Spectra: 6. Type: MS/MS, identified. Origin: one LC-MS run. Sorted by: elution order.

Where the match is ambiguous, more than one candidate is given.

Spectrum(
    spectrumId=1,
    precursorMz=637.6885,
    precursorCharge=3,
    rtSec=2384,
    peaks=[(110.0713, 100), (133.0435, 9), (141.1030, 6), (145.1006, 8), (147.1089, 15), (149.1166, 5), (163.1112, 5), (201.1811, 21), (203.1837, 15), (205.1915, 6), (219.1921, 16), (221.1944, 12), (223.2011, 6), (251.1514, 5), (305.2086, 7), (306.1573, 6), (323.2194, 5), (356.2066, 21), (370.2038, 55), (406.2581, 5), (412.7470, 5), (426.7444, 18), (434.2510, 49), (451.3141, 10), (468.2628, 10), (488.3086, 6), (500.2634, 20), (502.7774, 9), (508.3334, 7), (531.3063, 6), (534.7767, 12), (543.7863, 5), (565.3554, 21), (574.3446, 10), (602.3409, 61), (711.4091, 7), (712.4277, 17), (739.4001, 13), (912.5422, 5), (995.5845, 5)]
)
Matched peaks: H immonium = 110.0713 | int HL = 251.1514 | cleaved tag = 305.2086 | int PAH = 306.1573 | b4++ = 370.2038 | a1 = 406.2581 | b5++ = 426.7444 | b1 = 434.2510 | y1 = 451.3141 | b6++ = 500.2634 | y2 = 508.3334 | b2 = 531.3063 | b7-H2O++ = 534.7767 | b7++ = 543.7863 | y3 = 565.3554 | a3 = 574.3446 | b3 = 602.3409 | a4 = 711.4091 | y4 = 712.4277 | b4 = 739.4001 | y6 = 912.5422
Peptide call: (+304.21)-EPAHLM(+15.99)SLFGGK(+304.21) (secure)
Mods: an iTRAQ 8-plex tag on the N-terminus, oxidation on M6 and an iTRAQ 8-plex tag on K12
Share of listed intensity explained: 71%
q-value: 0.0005
Residues whose order the peaks leave open: none

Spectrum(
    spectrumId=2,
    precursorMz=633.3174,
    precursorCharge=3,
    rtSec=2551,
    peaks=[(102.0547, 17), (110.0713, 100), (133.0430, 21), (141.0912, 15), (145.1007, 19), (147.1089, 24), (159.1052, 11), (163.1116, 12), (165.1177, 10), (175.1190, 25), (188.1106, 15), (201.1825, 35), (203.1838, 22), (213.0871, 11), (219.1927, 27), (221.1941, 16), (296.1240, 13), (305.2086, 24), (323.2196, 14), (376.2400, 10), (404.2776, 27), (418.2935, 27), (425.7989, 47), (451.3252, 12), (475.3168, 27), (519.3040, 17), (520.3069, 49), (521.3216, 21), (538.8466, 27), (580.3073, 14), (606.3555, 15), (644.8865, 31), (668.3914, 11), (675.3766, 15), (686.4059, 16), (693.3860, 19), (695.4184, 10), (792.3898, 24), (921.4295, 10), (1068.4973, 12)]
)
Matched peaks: E immonium = 102.0547 | H immonium = 110.0713 | y1 = 175.1190 | b1 = 404.2776 | b2 = 475.3168 | y4 = 580.3073 | b3 = 606.3555 | b4-H2O = 675.3766 | b4 = 693.3860 | y6 = 792.3898 | y7 = 921.4295 | y8 = 1068.4973
Peptide call: (+304.21)-VAMSHFEPN(+0.98)EYIR (secure)
Mods: an iTRAQ 8-plex tag on the N-terminus and deamidation on N9
Share of listed intensity explained: 35%
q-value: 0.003
Residues whose order the peaks leave open: P8-N9, E10-I12

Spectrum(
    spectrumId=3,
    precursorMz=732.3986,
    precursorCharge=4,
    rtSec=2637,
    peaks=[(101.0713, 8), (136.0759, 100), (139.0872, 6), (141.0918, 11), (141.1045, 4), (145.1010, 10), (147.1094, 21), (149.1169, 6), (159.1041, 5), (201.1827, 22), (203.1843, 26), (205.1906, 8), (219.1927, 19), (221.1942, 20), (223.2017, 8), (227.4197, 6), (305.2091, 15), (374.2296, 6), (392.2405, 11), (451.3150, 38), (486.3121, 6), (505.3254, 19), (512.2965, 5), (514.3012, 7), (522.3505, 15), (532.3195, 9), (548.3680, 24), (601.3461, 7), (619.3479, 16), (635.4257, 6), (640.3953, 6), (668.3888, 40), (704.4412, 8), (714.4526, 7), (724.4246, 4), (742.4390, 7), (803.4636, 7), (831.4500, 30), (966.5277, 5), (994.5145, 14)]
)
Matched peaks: Q immonium = 101.0713 | Y immonium = 136.0759 | cleaved tag = 305.2091 | b1 = 392.2405 | y1 = 451.3150 | b2 = 505.3254 | a3 = 640.3953 | b3 = 668.3888 | y7++ = 724.4246 | y3 = 742.4390 | b4 = 831.4500 | y11++ = 966.5277 | b5 = 994.5145
Peptide call: (+304.21)-SLYYYIQQDTK(+304.21)GDYQK(+304.21) as its M+1 isotope (secure)
Mods: an iTRAQ 8-plex tag on the N-terminus, an iTRAQ 8-plex tag on K11 and an iTRAQ 8-plex tag on K16
Share of listed intensity explained: 50%
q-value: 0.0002
Residues whose order the peaks leave open: I6-D9, T10-D13, Y14-Q15

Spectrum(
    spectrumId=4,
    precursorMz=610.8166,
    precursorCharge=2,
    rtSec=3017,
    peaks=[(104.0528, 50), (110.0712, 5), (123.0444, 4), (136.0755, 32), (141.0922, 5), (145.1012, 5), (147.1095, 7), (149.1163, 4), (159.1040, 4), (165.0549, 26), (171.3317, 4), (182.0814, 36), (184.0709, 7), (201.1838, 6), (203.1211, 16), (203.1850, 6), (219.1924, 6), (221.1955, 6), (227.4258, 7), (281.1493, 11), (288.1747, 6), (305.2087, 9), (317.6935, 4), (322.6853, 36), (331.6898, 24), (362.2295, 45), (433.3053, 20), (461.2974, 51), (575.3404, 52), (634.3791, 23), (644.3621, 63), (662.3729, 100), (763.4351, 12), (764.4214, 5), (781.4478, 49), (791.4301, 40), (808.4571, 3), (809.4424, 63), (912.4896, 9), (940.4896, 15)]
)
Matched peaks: M immonium = 104.0528 | Y immonium = 136.0755 | y1 = 182.0814 | y2 = 281.1493 | cleaved tag = 305.2087 | b1 = 362.2295 | a2 = 433.3053 | b2 = 461.2974 | b3 = 575.3404 | a4 = 634.3791 | b4-H2O = 644.3621 | b4 = 662.3729 | a5 = 781.4478 | b5-H2O = 791.4301 | b5 = 809.4424 | a6 = 912.4896 | b6 = 940.4896
Peptide call: (+304.21)-GVNSFMVY (secure)
Mods: an iTRAQ 8-plex tag on the N-terminus
Share of listed intensity explained: 76%
Termini: one end was not made by the enzyme
Residues whose order the peaks leave open: none

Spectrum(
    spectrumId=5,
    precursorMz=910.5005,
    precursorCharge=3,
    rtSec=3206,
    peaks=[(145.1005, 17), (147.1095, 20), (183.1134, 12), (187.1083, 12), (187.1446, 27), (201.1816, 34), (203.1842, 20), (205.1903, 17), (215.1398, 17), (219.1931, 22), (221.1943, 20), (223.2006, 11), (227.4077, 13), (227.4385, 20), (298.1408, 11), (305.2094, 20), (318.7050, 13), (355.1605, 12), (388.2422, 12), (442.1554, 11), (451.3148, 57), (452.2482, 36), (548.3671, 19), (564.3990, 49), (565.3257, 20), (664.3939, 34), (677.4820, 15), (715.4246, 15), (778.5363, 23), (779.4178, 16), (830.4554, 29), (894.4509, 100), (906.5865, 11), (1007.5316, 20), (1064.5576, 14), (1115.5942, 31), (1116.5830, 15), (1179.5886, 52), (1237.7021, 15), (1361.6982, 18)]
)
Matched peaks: int TI-CO = 187.1446 | int TI = 215.1398 | cleaved tag = 305.2094 | y1 = 451.3148 | b1 = 452.2482 | y2 = 564.3990 | b2 = 565.3257 | b3 = 664.3939 | y3 = 677.4820 | b4-CH4SO = 715.4246 | y4 = 778.5363 | b4 = 779.4178 | b5-CH4SO = 830.4554 | b5 = 894.4509 | y6 = 906.5865 | b6 = 1007.5316 | b7 = 1064.5576 | b8 = 1179.5886 | b10-H2O = 1361.6982
Peptide call: (+304.21)-M(+15.99)LVDDIGDVTITNDGATILK(+304.21) as its M+1 isotope (probable); alternatively (+304.21)-M(+15.99)LVDDIGDVTITN(+0.98)DGATILK(+304.21) (outside chance)
Deamidation and a 13C precursor both add about 1 Da.
Mods: an iTRAQ 8-plex tag on the N-terminus, oxidation on M1 and an iTRAQ 8-plex tag on K20
Share of listed intensity explained: 61%
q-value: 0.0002
Residues whose order the peaks leave open: V9-D14, G15-A16

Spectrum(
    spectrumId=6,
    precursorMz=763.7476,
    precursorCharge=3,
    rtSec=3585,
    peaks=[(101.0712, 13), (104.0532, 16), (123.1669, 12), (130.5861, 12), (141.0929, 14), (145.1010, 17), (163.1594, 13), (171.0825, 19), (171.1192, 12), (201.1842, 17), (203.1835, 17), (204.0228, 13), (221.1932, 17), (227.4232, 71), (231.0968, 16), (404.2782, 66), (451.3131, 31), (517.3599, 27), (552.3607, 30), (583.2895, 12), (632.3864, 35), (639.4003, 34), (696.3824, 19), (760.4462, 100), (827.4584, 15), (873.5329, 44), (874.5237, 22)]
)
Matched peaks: Q immonium = 101.0712 | M immonium = 104.0532 | int TE = 231.0968 | b1 = 404.2782 | y1 = 451.3131 | b2 = 517.3599 | y2 = 552.3607 | b3 = 632.3864 | y3 = 639.4003 | b4 = 760.4462 | y5 = 827.4584 | b5 = 873.5329
Peptide call: (+304.21)-VIN(+0.98)QILTEMDGMSTK(+304.21) (secure)
Mods: an iTRAQ 8-plex tag on the N-terminus, deamidation on N3 and an iTRAQ 8-plex tag on K15
Share of listed intensity explained: 60%
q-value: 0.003
Residues whose order the peaks leave open: L6-D10, G11-M12

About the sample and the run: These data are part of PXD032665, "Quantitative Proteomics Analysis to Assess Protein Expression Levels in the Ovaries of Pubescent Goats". The sample was taken from Capra hircus. Recorded for this sample: strain: Anhui white goat; material: ovary; itraq mix: prepubertal and pubertal ovaries. The protease here was trypsin. Instrument for these spectra: Q Exactive HF.